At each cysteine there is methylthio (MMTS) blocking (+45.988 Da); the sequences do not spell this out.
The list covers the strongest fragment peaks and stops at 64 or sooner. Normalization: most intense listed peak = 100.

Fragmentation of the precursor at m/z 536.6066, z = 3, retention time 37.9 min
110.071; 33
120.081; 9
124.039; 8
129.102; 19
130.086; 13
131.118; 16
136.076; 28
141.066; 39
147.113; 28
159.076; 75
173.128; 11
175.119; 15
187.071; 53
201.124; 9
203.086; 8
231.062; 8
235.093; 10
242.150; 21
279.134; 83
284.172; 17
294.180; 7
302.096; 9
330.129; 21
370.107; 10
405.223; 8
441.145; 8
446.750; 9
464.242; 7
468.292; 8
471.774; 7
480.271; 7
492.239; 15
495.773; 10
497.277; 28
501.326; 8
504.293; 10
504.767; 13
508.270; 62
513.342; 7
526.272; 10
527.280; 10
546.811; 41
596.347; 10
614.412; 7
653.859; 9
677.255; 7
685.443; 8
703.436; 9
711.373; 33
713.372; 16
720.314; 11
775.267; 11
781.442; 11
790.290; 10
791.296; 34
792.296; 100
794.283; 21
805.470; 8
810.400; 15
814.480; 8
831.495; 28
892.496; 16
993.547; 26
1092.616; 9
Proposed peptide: GEDDVVTSSHLAIHK (high, 99%)
Calculated monoisotopic mass: 1606.7951 Da | Share of listed intensity explained: 38% | Backbone bonds with an ion: 10 of 14 | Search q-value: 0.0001 | Neutral mass: 1606.798 Da | Residues whose order the peaks leave open: G1-E2, S9-L11, A12-I13
Fragment ions: 110.071: imm. H, 129.102: y(1)-H2O, 130.086: y(1)-NH3, 147.113: y(1), 159.076: a(2), 187.071: b(2), 284.172: y(2), 302.096: b(3), 330.129: DDV internal, 446.750: y(8)(2+), 468.292: y(4), 497.277: y(9)(2+), 546.811: y(10)(2+), 596.347: y(11)(2+), 653.859: y(12)(2+), 711.373: y(13)(2+), 805.470: y(7), 892.496: y(8), 993.547: y(9), 1092.616: y(10)

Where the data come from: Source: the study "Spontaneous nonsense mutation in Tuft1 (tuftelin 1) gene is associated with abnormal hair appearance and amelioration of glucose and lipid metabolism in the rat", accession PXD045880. The sample was obtained from Rattus norvegicus. Liver powder solubilised in 1% SDS, reduced with TCEP, alkylated with MMTS, SP4 cleanup, Lys-C/trypsin digestion, C18 desalting; 50 cm C18 nanoLC, 120 min gradient, Orbitrap Exploris 480 DDA with FAIMS (-40/-60 V). Sample conditions: strain: BXH6 recombinant inbred; material: liver; genotype: Tuft1 nonsense mutant. The peptides result from digestion with trypsin. Instrument and fragmentation method: Orbitrap Exploris 480, HCD.